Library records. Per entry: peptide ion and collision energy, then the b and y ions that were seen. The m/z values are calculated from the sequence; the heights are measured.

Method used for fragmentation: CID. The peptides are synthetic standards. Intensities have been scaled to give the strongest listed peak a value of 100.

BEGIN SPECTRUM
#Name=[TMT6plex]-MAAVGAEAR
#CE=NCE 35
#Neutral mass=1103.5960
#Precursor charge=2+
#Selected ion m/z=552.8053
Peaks
- m/z: 175.12 Int.: 9 <y1>
- m/z: 246.16 Int.: 70 <y2>
- m/z: 361.21 Int.: 14 <b1>
- m/z: 375.20 Int.: 1 <y3>
- m/z: 432.25 Int.: 11 <b2>
- m/z: 446.24 Int.: 2 <y4>
- m/z: 503.28 Int.: 29 <b3>
- m/z: 602.35 Int.: 30 <b4>
- m/z: 659.37 Int.: 17 <b5>
- m/z: 673.36 Int.: 11 <y7>
- m/z: 730.41 Int.: 20 <b6>
- m/z: 744.40 Int.: 26 <y8>
- m/z: 859.45 Int.: 100 <b7>
- m/z: 930.49 Int.: 12 <b8>
END SPECTRUM

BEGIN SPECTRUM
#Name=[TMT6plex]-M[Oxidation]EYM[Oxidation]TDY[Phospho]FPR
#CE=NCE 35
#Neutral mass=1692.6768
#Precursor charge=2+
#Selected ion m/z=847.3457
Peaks
- m/z: 506.25 Int.: 2 <b2>
- m/z: 662.27 Int.: 13 <y4>
- m/z: 669.31 Int.: 1 <b3>
- m/z: 816.35 Int.: 100 <b4>
- m/z: 878.34 Int.: 2 <y6>
- m/z: 1025.38 Int.: 1 <y7>
- m/z: 1032.42 Int.: 6 <b6>
- m/z: 1188.44 Int.: 2 <y8>
- m/z: 1422.52 Int.: 1 <b8>
END SPECTRUM

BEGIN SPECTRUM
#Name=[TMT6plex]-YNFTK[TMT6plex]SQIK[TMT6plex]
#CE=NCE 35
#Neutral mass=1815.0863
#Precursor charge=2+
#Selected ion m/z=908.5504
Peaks
- m/z: 376.28 Int.: 80 <y1>
- m/z: 393.23 Int.: 18 <b1>
- m/z: 489.36 Int.: 27 <y2>
- m/z: 507.28 Int.: 31 <b2>
- m/z: 531.36 Int.: 3 <y5(2+)>
- m/z: 556.83 Int.: 5 <b5(2+)>
- m/z: 581.88 Int.: 8 <y6(2+)>
- m/z: 600.34 Int.: 22 <b6(2+)>
- m/z: 617.42 Int.: 20 <y3>
- m/z: 654.34 Int.: 16 <b3>
- m/z: 655.42 Int.: 27 <y7(2+)>
- m/z: 664.37 Int.: 75 <b7(2+)>
- m/z: 704.45 Int.: 90 <y4>
- m/z: 712.44 Int.: 49 <y8(2+)>
- m/z: 720.92 Int.: 58 <b8(2+)>
- m/z: 755.39 Int.: 15 <b4>
- m/z: 1061.71 Int.: 23 <y5>
- m/z: 1112.65 Int.: 64 <b5>
- m/z: 1162.76 Int.: 53 <y6>
- m/z: 1199.68 Int.: 23 <b6>
- m/z: 1309.82 Int.: 36 <y7>
- m/z: 1327.74 Int.: 63 <b7>
- m/z: 1423.87 Int.: 54 <y8>
- m/z: 1440.83 Int.: 100 <b8>
END SPECTRUM

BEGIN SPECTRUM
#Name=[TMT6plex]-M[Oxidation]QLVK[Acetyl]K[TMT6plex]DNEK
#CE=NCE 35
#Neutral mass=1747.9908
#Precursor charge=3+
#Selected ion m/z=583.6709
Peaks
- m/z: 195.60 Int.: 2 <y3(2+)>
- m/z: 276.16 Int.: 19 <y2>
- m/z: 377.21 Int.: 8 <b1>
- m/z: 390.20 Int.: 6 <y3>
- m/z: 431.75 Int.: 6 <y5(2+)>
- m/z: 444.26 Int.: 4 <b5(2+)>
- m/z: 505.26 Int.: 28 <b2>
- m/z: 516.80 Int.: 8 <y6(2+)>
- m/z: 566.33 Int.: 41 <y7(2+)>
- m/z: 618.35 Int.: 12 <b3>
- m/z: 622.87 Int.: 19 <y8(2+)>
- m/z: 686.90 Int.: 5 <y9(2+)>
- m/z: 717.42 Int.: 21 <b4>
- m/z: 737.43 Int.: 100 <b8(2+)>
- m/z: 801.95 Int.: 8 <b9(2+)>
- m/z: 862.48 Int.: 4 <y5>
- m/z: 887.52 Int.: 9 <b5>
- m/z: 1032.59 Int.: 1 <y6>
END SPECTRUM

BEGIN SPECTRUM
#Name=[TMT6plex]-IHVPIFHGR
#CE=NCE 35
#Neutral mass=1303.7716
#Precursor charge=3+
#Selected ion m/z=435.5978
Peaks
- m/z: 175.12 Int.: 1 <y1>
- m/z: 240.66 Int.: 4 <b2(2+)>
- m/z: 258.64 Int.: 1 <y4(2+)>
- m/z: 290.19 Int.: 8 <b3(2+)>
- m/z: 338.72 Int.: 3 <b4(2+)>
- m/z: 343.25 Int.: 2 <b1>
- m/z: 363.71 Int.: 100 <y6(2+)>
- m/z: 369.20 Int.: 4 <y3>
- m/z: 395.26 Int.: 5 <b5(2+)>
- m/z: 413.24 Int.: 8 <y7(2+)>
- m/z: 468.80 Int.: 1 <b6(2+)>
- m/z: 480.31 Int.: 20 <b2>
- m/z: 481.77 Int.: 6 <y8(2+)>
- m/z: 516.27 Int.: 16 <y4>
- m/z: 537.33 Int.: 1 <b7(2+)>
- m/z: 579.38 Int.: 41 <b3>
- m/z: 629.35 Int.: 3 <y5>
- m/z: 726.40 Int.: 16 <y6>
END SPECTRUM

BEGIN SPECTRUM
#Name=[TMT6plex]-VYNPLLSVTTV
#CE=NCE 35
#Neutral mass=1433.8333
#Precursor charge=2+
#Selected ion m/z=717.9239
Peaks
- m/z: 320.18 Int.: 50 <y3>
- m/z: 506.28 Int.: 38 <y5>
- m/z: 606.34 Int.: 12 <b3>
- m/z: 619.37 Int.: 25 <y6>
- m/z: 703.40 Int.: 25 <b4>
- m/z: 816.48 Int.: 25 <b5>
- m/z: 929.57 Int.: 87 <b6>
- m/z: 1016.60 Int.: 38 <b7>
- m/z: 1115.67 Int.: 100 <b8>
- m/z: 1216.71 Int.: 12 <b9>
END SPECTRUM

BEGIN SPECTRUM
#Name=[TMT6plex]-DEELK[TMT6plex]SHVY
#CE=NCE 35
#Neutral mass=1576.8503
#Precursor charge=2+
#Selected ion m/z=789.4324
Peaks
- m/z: 345.20 Int.: 7 <b1>
- m/z: 418.21 Int.: 1 <y3>
- m/z: 474.24 Int.: 5 <b2>
- m/z: 505.24 Int.: 2 <y4>
- m/z: 537.32 Int.: 8 <b5(2+)>
- m/z: 580.83 Int.: 6 <b6(2+)>
- m/z: 603.28 Int.: 9 <b3>
- m/z: 617.34 Int.: 2 <y8(2+)>
- m/z: 649.36 Int.: 100 <b7(2+)>
- m/z: 698.90 Int.: 50 <b8(2+)>
- m/z: 716.37 Int.: 4 <b4>
- m/z: 862.50 Int.: 4 <y5>
- m/z: 975.58 Int.: 6 <y6>
- m/z: 1073.62 Int.: 6 <b5>
- m/z: 1104.63 Int.: 5 <y7>
- m/z: 1160.66 Int.: 3 <b6>
- m/z: 1233.67 Int.: 5 <y8>
END SPECTRUM

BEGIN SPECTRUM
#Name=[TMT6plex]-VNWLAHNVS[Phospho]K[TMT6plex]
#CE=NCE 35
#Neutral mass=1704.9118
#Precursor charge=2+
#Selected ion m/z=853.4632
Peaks
- m/z: 329.24 Int.: 6 <b1>
- m/z: 376.28 Int.: 25 <y1>
- m/z: 443.28 Int.: 6 <b2>
- m/z: 447.23 Int.: 2 <y5(2+)>
- m/z: 475.77 Int.: 2 <b6(2+)>
- m/z: 482.74 Int.: 2 <y6(2+)>
- m/z: 539.29 Int.: 2 <y7(2+)>
- m/z: 543.27 Int.: 5 <y2>
- m/z: 629.36 Int.: 11 <b3>
- m/z: 632.33 Int.: 3 <y8(2+)>
- m/z: 642.34 Int.: 5 <y3>
- m/z: 689.35 Int.: 5 <y9(2+)>
- m/z: 742.44 Int.: 17 <b4>
- m/z: 756.39 Int.: 11 <y4>
- m/z: 813.48 Int.: 100 <b5>
- m/z: 893.44 Int.: 6 <y5>
- m/z: 950.54 Int.: 15 <b6>
- m/z: 964.48 Int.: 8 <y6>
- m/z: 1064.58 Int.: 13 <b7>
- m/z: 1077.57 Int.: 4 <y7>
- m/z: 1163.65 Int.: 14 <b8>
- m/z: 1330.65 Int.: 3 <b9>
- m/z: 1377.69 Int.: 3 <y9>
END SPECTRUM

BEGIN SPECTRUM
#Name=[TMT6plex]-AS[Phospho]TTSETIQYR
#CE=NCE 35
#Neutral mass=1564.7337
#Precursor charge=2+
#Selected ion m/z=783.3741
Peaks
- m/z: 301.21 Int.: 23 <b1>
- m/z: 338.18 Int.: 10 <y2>
- m/z: 448.73 Int.: 8 <y7(2+)>
- m/z: 466.24 Int.: 20 <y3>
- m/z: 468.21 Int.: 13 <b2>
- m/z: 569.25 Int.: 5 <b3>
- m/z: 579.32 Int.: 16 <y4>
- m/z: 670.30 Int.: 7 <b4>
- m/z: 680.37 Int.: 63 <y5>
- m/z: 757.33 Int.: 3 <b5>
- m/z: 809.42 Int.: 17 <y6>
- m/z: 886.38 Int.: 11 <b6>
- m/z: 896.45 Int.: 39 <y7>
- m/z: 987.42 Int.: 3 <b7>
- m/z: 997.49 Int.: 39 <y8>
- m/z: 1098.54 Int.: 100 <y9>
- m/z: 1100.51 Int.: 7 <b8>
- m/z: 1228.57 Int.: 11 <b9>
- m/z: 1265.54 Int.: 7 <y10>
- m/z: 1391.63 Int.: 11 <b10>
END SPECTRUM

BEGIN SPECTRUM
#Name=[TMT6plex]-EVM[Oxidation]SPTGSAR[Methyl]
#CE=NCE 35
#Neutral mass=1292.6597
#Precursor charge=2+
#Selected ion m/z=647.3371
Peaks
- m/z: 189.13 Int.: 16 <y1>
- m/z: 260.17 Int.: 5 <y2>
- m/z: 345.18 Int.: 6 <y7(2+)>
- m/z: 347.20 Int.: 4 <y3>
- m/z: 359.21 Int.: 100 <b1>
- m/z: 404.23 Int.: 19 <y4>
- m/z: 418.70 Int.: 4 <y8(2+)>
- m/z: 458.28 Int.: 85 <b2>
- m/z: 468.23 Int.: 23 <y9(2+)>
- m/z: 505.27 Int.: 7 <y5>
- m/z: 602.33 Int.: 97 <y6>
- m/z: 605.32 Int.: 45 <b3>
- m/z: 689.36 Int.: 54 <y7>
- m/z: 692.35 Int.: 46 <b4>
- m/z: 789.40 Int.: 3 <b5>
- m/z: 836.39 Int.: 44 <y8>
- m/z: 890.45 Int.: 16 <b6>
- m/z: 935.46 Int.: 70 <y9>
- m/z: 947.47 Int.: 10 <b7>
- m/z: 1034.50 Int.: 20 <b8>
- m/z: 1105.54 Int.: 54 <b9>
END SPECTRUM